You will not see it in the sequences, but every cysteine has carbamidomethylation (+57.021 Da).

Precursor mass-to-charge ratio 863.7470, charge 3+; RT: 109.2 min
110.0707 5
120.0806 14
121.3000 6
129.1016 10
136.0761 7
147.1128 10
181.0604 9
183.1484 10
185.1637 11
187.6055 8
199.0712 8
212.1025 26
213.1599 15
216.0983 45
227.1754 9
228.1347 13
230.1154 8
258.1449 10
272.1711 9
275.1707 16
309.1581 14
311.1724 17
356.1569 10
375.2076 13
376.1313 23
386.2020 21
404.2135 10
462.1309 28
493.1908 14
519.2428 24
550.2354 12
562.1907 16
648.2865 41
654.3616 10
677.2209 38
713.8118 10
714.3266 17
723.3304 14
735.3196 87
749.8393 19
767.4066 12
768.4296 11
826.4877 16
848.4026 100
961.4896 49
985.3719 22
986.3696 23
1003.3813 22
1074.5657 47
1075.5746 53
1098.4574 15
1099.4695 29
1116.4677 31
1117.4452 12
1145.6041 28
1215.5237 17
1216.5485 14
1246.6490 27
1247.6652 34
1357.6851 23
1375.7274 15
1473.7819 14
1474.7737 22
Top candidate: SQCADDPAGTIVQTALILSEDEQK
Probability: 99%
PTMs: only the fixed ones; Molecular formula: C107H177N29O43S; Theoretical neutral mass: 2588.2276 Da; Share of listed intensity explained: 73%; Bonds covered: 18 of 23; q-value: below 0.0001; From protein: Uncharacterized protein (TGME49_257300, S8GBP5); Location: 508-531; Order not shown by the fragments: S1-Q2, A4-D5, P7-T10
Assignments:
848.4026: y7
735.3196: y6
1075.5746: y9 iso1
961.4896: y8
1074.5657: y9
216.0983: b2
648.2865: y5
677.2209: b6
1116.4677: b11
462.1309: internal-CADD
1145.6041: y10
1246.6490: y11
212.1025: internal-QT-H2O
519.2428: y4
986.3696: b10-NH3
376.1313: b3
1357.6851: y12-NH3
1003.3813: b10
985.3719: b10-H2O
1474.7737: y13 iso1
386.2020: y3-H2O
1215.5237: b12
562.1907: b5
275.1707: y2
213.1599: internal-IV
1098.4574: b11-H2O
1473.7819: y13
228.1347: internal-VQ
185.1637: internal-IV-CO
404.2135: y3
129.1016: y1-H2O
147.1128: y1
258.1449: y2-NH3
227.1754: internal-LI
230.1154: internal-QT
199.0712: b2-NH3

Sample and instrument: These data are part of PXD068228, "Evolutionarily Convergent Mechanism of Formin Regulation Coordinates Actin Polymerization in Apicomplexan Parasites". The material is from Toxoplasma gondii ME49. Conditions of this sample: strain: ME49; extract: in-gel tryptic digest. Digestion was done with trypsin. These spectra were measured on Orbitrap Eclipse.